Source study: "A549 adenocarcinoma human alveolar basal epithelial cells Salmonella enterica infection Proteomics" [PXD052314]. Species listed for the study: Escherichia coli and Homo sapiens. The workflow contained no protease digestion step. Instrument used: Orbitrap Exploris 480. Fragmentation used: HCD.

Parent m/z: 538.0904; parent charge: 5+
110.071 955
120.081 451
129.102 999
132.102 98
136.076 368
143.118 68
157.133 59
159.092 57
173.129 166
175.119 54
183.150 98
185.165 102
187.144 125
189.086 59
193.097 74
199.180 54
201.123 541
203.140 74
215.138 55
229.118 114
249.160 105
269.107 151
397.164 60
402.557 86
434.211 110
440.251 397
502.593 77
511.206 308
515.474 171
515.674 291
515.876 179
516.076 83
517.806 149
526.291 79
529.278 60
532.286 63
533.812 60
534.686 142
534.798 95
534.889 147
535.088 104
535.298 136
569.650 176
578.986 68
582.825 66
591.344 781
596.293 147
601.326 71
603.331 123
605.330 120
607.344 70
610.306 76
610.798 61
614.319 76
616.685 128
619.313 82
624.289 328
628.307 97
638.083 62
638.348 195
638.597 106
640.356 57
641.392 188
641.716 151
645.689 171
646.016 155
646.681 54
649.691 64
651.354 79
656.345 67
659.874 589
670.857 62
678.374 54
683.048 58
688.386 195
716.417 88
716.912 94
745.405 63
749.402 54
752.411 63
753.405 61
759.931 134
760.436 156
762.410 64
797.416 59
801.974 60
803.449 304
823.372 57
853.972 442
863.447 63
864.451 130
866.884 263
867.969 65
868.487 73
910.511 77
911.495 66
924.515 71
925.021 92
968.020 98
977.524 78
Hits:
- HMQNIKDITSSIHFEAYRVKRL, 0.99
Mods: none
Elemental formula: C119H192N36O33S
Calculated monoisotopic mass: 2685.4173 Da
Error: -0.6 ppm
Share of listed intensity explained: 56%
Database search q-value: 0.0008
Measured neutral mass: 2685.416 Da
Order not shown by the fragments: H1-M2, E15-R21
Labelled peaks: 110.07 [immonium H], 591.34 [y9++], 659.87 [y10++], 201.12 [internal SI], 120.08 [immonium F], 853.97 [y14++], 440.25 [y10+++], 136.08 [immonium Y], 624.29 [b5], 511.21 [b4], 803.45 [y13++], 688.39 [y17+++], 569.65 [y14+++], 645.69 [y16+++], 173.13 [internal SI-CO], 760.44 [y12++ isotope], 269.11 [b2], 517.81 [y8++], 534.89 [precursor-NH3^5 isotope], 534.69 [precursor-NH3^5], 759.93 [y12++], 187.14 [internal IT-CO], 229.12 [internal DI], 434.21 [b7++], 535.09 [precursor-NH3^5 2nd isotope], 132.10 [y1], 968.02 [y16++], 628.31 [b11++], 716.42 [y11++], 651.35 [y10-NH3++], 502.59 [b13+++], 910.51 [y15++], 607.34 [y15+++], 582.83 [y9-NH3++], 397.16 [b3], 189.09 [internal TS], 215.14 [internal IT]